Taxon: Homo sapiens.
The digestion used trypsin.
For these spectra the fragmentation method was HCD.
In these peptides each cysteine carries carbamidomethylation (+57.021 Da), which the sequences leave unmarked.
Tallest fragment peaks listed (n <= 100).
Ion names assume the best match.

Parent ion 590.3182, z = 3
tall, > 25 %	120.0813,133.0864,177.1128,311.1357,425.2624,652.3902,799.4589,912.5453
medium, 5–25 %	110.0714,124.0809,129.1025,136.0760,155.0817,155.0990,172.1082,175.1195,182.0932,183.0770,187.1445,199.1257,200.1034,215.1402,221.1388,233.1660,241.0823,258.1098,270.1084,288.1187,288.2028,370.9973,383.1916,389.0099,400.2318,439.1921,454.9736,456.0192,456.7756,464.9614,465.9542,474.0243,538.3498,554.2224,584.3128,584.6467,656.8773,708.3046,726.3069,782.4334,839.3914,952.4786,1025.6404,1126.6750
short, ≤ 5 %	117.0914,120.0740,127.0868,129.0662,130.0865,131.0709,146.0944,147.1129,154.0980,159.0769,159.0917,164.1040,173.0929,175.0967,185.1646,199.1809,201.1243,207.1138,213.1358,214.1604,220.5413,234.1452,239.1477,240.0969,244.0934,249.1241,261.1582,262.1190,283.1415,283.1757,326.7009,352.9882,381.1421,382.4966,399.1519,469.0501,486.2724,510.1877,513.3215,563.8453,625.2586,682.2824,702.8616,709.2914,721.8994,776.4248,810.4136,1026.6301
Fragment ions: 110.0714 = immonium H, 120.0813 = immonium F, 155.0817 = int. AT-H2O, 172.1082 = a2+, 173.0929 = int. AT, 175.1195 = y1+, 182.0932 = b2-H2O+, 183.0770 = b2-NH3+, 187.1445 = int. TL-CO, 200.1034 = b2+, 213.1358 = y3++, 215.1402 = int. TL, 233.1660 = int. LF-CO, 240.0969 = int. QE-H2O, 258.1098 = int. QE, 261.1582 = int. LF, 262.1190 = int. FN, 270.1084 = int. N[+0.9840]AT-H2O, 288.1187 = int. N[+0.9840]AT, 288.2028 = y2+, 311.1357 = b3-NH3+, 326.7009 = y5++, 400.2318 = y6++, 425.2624 = y3+, 439.1921 = b4-H2O+, 456.7756 = y7++, 513.3215 = y8++, 538.3498 = y4+, 554.2224 = b5-H2O+, 563.8453 = y9++, 584.3128 = parent-H2O+++, 584.6467 = parent-NH3+++, 625.2586 = b6-H2O+, 652.3902 = y5+, 656.8773 = y11++, 726.3069 = b7-H2O+, 776.4248 = y13-H2O++, 782.4334 = y6-NH3+, 799.4589 = y6+, 839.3914 = b8-H2O+, 912.5453 = y7+, 952.4786 = b9-H2O+, 1025.6404 = y8+, 1126.6750 = y9+
Potential peptides:
* QAQEN[+0.9840]ATLLFNIHLR, probability 98%
Elemental formula: C78H125N23O24; Precursor mass error: +3.4 ppm; Explained intensity: 61%; Bond coverage: 11 of 14; Source protein: DNA-directed RNA polymerase II subunit RPB1 (POLR2A, P24928); Protein's organism: Homo sapiens; Precursor neutral mass: 1767.933 Da